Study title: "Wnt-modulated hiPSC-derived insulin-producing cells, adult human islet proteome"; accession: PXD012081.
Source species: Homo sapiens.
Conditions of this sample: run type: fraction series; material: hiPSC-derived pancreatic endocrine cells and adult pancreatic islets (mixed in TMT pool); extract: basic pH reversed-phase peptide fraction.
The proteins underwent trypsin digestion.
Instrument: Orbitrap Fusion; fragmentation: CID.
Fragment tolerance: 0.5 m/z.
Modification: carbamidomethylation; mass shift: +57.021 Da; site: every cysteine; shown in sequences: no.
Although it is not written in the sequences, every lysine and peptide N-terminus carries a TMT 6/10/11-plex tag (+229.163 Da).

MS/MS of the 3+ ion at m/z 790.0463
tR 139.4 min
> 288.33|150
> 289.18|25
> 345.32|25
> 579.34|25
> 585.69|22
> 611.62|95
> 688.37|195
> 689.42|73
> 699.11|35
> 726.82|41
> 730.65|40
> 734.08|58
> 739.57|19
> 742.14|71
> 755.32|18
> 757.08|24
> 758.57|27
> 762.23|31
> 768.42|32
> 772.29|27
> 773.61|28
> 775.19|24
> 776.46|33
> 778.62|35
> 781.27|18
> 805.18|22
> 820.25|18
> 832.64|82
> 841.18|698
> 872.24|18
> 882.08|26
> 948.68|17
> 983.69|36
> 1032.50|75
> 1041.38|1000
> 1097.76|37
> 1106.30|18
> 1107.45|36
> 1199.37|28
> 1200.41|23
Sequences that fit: not identified